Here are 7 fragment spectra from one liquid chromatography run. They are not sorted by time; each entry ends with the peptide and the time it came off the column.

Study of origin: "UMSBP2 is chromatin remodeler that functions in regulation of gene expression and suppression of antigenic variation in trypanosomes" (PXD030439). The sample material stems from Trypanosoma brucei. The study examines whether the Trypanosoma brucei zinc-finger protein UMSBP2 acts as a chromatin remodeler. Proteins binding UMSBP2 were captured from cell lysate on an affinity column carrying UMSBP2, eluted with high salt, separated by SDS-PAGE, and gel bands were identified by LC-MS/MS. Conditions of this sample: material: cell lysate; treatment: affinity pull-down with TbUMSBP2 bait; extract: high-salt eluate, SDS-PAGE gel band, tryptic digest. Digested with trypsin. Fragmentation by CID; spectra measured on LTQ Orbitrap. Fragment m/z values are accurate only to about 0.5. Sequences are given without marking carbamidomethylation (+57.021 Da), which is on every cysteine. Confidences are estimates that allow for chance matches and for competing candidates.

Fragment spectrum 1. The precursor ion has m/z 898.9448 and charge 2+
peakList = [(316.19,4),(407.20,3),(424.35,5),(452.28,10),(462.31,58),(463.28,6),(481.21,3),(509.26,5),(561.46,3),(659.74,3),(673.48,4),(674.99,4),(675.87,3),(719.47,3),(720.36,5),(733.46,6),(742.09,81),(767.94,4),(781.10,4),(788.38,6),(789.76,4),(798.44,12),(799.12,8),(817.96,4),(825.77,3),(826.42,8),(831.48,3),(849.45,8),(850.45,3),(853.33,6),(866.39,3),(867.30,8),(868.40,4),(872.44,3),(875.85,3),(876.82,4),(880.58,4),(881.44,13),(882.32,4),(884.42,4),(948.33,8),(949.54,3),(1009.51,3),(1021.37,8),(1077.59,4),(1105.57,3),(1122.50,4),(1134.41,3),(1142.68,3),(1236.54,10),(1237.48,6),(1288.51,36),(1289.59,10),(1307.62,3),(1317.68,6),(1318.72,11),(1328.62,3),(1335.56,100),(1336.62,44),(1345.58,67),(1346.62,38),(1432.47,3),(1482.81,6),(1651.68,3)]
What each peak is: 424.35 = a4+; 452.28 = b4+; 462.31 = y4+; 463.28 = y4+ iso1; 481.21 = a5+; 509.26 = b5+; 561.46 = y5+; 673.48 = y12++; 720.36 = b7+; 742.09 = y13++; 788.38 = y7+; 798.44 = y14++; 831.48 = b8-H2O+; 849.45 = b8+; 850.45 = b8+ iso1; 948.33 = y8+; 1009.51 = b9+; 1077.59 = y9+; 1105.57 = b10-NH3+; 1122.50 = b10+; 1236.54 = b11+; 1237.48 = b11+ iso1; 1288.51 = y11+; 1289.59 = y11+ iso1; 1307.62 = a12+; 1317.68 = b12-H2O+; 1318.72 = b12-NH3+; 1328.62 = y12-NH3+; 1335.56 = b12+; 1336.62 = b12+ iso1; 1345.58 = y12+; 1346.62 = y12+ iso1; 1432.47 = b13+; 1482.81 = y13+
Candidate: SNIHGPNECLNVPFAK
Confidence in the match: high, 99%
Retention time: 28.6 min

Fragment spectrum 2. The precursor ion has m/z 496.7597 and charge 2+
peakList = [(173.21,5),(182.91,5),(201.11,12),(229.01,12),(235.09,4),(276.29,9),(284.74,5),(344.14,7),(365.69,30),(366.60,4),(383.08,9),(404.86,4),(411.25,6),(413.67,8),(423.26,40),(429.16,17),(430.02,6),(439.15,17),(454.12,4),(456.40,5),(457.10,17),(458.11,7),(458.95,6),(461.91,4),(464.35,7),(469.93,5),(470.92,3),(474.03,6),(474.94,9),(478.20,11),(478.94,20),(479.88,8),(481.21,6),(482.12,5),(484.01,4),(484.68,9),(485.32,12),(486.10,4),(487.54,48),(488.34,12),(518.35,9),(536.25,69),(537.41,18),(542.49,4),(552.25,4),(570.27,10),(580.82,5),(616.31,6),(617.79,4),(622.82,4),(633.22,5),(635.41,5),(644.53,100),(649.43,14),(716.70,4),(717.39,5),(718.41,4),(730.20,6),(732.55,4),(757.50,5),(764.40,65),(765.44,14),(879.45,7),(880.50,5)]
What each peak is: 201.11 = a2+; 229.01 = b2+; 276.29 = y2+; 344.14 = b3+; 383.08 = y6++; 423.26 = y3+; 439.15 = b4-H2O+; 457.10 = b4+; 458.11 = b4+ iso1; 487.54 = parent-H2O++; 518.35 = y4-H2O+; 536.25 = y4+; 537.41 = y4+ iso1; 552.25 = b5-H2O+; 570.27 = b5+; 649.43 = y5+; 717.39 = b6+; 764.40 = y6+; 765.44 = y6+ iso1; 879.45 = y7+
Candidate: IDDIIM[Oxidation]TR
Confidence in the match: high, 99%
Retention time: 24.0 min

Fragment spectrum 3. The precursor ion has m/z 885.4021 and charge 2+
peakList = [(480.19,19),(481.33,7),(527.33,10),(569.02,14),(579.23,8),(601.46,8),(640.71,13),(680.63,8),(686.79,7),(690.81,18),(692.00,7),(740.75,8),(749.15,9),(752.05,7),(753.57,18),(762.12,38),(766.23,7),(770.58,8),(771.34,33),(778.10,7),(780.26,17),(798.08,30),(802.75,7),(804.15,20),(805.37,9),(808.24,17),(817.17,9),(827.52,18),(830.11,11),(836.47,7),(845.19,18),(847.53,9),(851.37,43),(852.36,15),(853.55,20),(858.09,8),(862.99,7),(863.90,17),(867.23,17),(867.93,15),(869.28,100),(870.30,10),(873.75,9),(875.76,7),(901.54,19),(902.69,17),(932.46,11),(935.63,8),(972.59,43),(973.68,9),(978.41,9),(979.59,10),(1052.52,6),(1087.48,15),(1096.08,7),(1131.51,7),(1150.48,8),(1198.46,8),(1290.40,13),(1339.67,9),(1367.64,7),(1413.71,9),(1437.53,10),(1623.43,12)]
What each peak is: 480.19 = y4+; 481.33 = y4+ iso1; 579.23 = y5+; 771.34 = y13++; 780.26 = b6-H2O+; 798.08 = b6+; 804.15 = y7+; 851.37 = b7-H2O+; 852.36 = b7-H2O+ iso1; 869.28 = b7+; 870.30 = b7+ iso1; 901.54 = y8+; 972.59 = y9+; 973.68 = y9+ iso1; 1087.48 = y10+; 1290.40 = b11+; 1437.53 = b12+; 1623.43 = b14+
Candidate: IDCFM[Oxidation]DAPPQVFGEK
Confidence in the match: high, 99%
Retention time: 31.4 min

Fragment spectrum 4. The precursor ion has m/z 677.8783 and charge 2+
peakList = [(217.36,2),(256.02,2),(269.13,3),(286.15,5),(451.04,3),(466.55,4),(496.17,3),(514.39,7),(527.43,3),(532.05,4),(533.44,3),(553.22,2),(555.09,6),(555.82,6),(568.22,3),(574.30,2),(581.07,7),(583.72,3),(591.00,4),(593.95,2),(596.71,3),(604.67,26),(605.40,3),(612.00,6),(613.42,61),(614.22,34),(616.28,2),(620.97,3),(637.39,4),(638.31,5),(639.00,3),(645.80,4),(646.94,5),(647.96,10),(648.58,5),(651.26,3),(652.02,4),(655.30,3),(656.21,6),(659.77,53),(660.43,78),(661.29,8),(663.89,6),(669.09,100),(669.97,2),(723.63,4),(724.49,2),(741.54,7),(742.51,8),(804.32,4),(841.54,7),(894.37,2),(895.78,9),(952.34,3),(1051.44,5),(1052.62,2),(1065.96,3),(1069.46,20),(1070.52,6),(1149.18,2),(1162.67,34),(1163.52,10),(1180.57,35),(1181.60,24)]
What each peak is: 269.13 = b2-NH3+; 286.15 = b2+; 496.17 = b4-H2O+; 514.39 = b4+; 604.67 = y10-H2O++; 613.42 = b5+; 669.09 = parent-H2O++; 741.54 = b6+; 742.51 = y6+; 841.54 = y7+; 1069.46 = y9+; 1070.52 = y9+ iso1; 1162.67 = b10-H2O+; 1163.52 = b10-H2O+ iso1; 1180.57 = b10+; 1181.60 = b10+ iso1
Candidate: ERVEVKPQVDR
Confidence in the match: high, 99%
Retention time: 16.9 min

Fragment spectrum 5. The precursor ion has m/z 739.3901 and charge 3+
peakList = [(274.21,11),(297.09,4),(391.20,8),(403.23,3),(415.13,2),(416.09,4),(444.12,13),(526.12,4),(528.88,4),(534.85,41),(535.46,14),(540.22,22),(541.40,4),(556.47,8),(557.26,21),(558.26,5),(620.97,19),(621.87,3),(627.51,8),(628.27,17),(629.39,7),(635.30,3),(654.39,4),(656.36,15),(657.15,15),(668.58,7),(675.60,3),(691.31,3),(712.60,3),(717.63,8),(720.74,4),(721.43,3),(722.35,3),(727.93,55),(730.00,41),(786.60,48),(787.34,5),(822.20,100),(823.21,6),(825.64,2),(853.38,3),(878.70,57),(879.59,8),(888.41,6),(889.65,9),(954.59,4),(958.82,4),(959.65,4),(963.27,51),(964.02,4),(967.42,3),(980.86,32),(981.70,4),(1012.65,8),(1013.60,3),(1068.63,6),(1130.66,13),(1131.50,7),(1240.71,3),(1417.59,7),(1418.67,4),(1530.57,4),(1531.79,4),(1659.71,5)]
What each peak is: 274.21 = y2+; 297.09 = b3-NH3+; 391.20 = y6++; 403.23 = y3+; 444.12 = b4-NH3+; 534.85 = y9++; 540.22 = y4+; 541.40 = y4+ iso1; 556.47 = b5-H2O+; 557.26 = b5-NH3+; 558.26 = b5-NH3+ iso1; 620.97 = y11++; 628.27 = b6-NH3+; 629.39 = b6-NH3+ iso1; 656.36 = y12++; 668.58 = y5+; 730.00 = y13++; 786.60 = y14++; 822.20 = y15++; 878.70 = y16++; 888.41 = b8-NH3+; 963.27 = b18-H2O++; 967.42 = y8+; 980.86 = y18++; 1012.65 = b19-H2O++; 1068.63 = y9+; 1130.66 = b11-H2O+; 1240.71 = y11+; 1417.59 = b14-H2O+; 1531.79 = b15-NH3+
Candidate: QQGFLALFAGDTGEIKHEVR
Confidence in the match: high, 99%
Retention time: 37.3 min

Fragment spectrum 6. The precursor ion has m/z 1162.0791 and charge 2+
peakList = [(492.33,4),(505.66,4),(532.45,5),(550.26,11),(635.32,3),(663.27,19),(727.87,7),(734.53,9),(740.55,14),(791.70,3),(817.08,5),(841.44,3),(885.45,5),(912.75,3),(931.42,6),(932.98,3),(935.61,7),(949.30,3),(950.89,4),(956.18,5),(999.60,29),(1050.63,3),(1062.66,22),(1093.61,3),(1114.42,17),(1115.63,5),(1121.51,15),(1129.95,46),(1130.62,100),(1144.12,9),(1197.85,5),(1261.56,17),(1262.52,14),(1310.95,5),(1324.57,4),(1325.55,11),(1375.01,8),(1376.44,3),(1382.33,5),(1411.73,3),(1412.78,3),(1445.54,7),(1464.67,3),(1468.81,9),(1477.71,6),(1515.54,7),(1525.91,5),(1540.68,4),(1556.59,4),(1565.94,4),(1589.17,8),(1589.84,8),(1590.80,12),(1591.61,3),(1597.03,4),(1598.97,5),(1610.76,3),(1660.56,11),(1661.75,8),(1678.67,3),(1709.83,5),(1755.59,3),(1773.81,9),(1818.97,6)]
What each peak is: 550.26 = b5+; 663.27 = b6+; 734.53 = b7+; 740.55 = y6+; 841.44 = y7+; 931.42 = b10-H2O+; 949.30 = b10+; 956.18 = y18++; 999.60 = y9+ or y19++; 1062.66 = b11+; 1114.42 = y10+; 1261.56 = y11+; 1262.52 = y11+ iso1; 1324.57 = b13+; 1411.73 = b14+; 1412.78 = b14+ iso1; 1464.67 = b15-H2O+; 1565.94 = b16-H2O+; 1589.84 = y15+; 1660.56 = y16+; 1661.75 = y16+ iso1; 1773.81 = y17+
Candidate: [Gln->pyro-Glu]-QTISHLAGSALFDSATSFAM[Oxidation]IR
Confidence in the match: high, 99%
Retention time: 42.6 min

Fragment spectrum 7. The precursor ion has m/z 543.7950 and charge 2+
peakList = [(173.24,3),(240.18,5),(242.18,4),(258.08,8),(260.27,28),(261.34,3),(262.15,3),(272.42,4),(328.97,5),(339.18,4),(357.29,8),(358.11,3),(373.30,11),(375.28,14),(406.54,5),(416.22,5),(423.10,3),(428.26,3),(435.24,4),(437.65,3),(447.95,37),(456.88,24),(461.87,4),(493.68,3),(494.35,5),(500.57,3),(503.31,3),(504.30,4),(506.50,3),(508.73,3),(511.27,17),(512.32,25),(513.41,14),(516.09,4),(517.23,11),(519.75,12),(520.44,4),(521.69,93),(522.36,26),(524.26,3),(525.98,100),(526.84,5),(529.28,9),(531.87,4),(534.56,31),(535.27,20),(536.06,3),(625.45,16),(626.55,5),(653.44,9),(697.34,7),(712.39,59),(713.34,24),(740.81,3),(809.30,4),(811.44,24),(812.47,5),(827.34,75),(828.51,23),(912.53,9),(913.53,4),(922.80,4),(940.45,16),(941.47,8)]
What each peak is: 242.18 = y2-H2O+; 258.08 = b3-H2O+; 260.27 = y2+; 375.28 = y3+ or b4+; 447.95 = y8-H2O++; 456.88 = y8++; 494.35 = y4-H2O+; 512.32 = y4+; 534.56 = parent-H2O++; 625.45 = y5+; 626.55 = y5+ iso1; 712.39 = y6+; 713.34 = y6+ iso1; 809.30 = b8-H2O+; 811.44 = y7+; 812.47 = y7+ iso1; 827.34 = b8+; 828.51 = b8+ iso1; 912.53 = y8+; 913.53 = y8+ iso1; 940.45 = b9+; 941.47 = b9+ iso1
Candidate: SSTVSIHDIK
Confidence in the match: high, 99%
Retention time: 20.7 min